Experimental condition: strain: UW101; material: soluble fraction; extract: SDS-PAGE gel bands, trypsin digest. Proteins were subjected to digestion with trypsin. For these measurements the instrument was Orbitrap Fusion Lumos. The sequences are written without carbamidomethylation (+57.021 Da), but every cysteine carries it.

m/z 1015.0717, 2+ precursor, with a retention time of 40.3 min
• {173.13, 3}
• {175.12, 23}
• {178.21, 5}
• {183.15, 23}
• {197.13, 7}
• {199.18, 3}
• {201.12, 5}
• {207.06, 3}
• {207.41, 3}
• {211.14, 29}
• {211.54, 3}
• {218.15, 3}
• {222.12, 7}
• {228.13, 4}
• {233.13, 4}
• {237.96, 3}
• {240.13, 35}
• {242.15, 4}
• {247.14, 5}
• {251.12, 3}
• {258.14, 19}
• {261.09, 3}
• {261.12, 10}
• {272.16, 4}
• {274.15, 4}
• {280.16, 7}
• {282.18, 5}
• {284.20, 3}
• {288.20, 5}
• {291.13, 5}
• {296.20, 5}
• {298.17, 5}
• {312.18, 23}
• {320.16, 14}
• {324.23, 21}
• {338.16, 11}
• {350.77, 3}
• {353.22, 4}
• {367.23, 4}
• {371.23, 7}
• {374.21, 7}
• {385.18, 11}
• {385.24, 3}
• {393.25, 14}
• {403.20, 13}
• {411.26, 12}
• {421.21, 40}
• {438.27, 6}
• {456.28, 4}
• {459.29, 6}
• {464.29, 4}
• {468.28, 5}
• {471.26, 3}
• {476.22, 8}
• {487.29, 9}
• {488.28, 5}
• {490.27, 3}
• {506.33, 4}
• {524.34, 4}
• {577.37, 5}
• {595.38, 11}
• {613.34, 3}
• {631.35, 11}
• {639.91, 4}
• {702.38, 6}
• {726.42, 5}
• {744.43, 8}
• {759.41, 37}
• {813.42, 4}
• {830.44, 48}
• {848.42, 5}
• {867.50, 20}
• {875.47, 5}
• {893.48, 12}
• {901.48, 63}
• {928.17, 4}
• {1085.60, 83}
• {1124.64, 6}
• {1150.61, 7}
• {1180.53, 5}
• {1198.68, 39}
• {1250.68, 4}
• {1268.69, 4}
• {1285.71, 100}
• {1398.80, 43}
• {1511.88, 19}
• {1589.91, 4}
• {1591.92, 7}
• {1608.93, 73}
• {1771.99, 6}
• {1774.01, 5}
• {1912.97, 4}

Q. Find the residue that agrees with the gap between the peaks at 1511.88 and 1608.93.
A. The gap comes to 97.05. The residue that fits is proline (P), residue mass 97.05.

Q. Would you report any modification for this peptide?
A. Negative.

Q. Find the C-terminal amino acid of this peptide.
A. Arginine, symbol R.

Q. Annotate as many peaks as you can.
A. {"175.12": "y_1 +R", "288.20": "y_2 +I", "702.38": "y_6", "759.41": "y_7 +G", "830.44": "y_8 +A", "901.48": "y_9 +A", "1085.60": "y_11 +AL", "1198.68": "y_12 +L", "1285.71": "y_13 +S", "1511.88": "y_15 +LL", "1608.93": "y_16 +P", "1771.99": "y_17 +Y", "258.14": "b_2 +EK", "421.21": "b_3 +Y", "744.43": "b_6 +PLL", "1398.80": "b_14", "813.42": "y_8-NH3", "1268.69": "y_13-NH3", "240.13": "b_2-H2O", "403.20": "b_3-H2O", "726.42": "b_6-H2O", "173.13": "int. LS-CO", "183.15": "int. PL-CO", "201.12": "int. LS", "211.14": "int. PL", "233.13": "int. YP-CO", "242.15": "int. QI", "261.12": "int. YP", "272.16": "int. SLA", "324.23": "int. PLL", "374.21": "int. YPL", "385.24": "int. LSLA", "411.26": "int. PLLS", "487.29": "int. YPLL", "524.34": "int. PLLSL", "595.38": "int. PLLSLA"}

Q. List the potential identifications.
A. EKYPLLSLALAAGASQQIR (high)

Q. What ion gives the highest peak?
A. What appears at m/z 1285.71 is y_13, namely the last 13 residues (SLALAAGASQQIR), charge 1+.

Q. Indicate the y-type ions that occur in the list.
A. y1, y2, y6, y7, y8, y9, y11, y12, y13, y15, y16 and y17.

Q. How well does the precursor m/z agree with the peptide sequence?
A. theoretical_mz=1015.0757; error=-3.9 ppm.

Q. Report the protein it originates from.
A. Molybdopterin dehydrogenase, FAD-binding (Fjoh_4201, A5FC65), residues 85 to 103.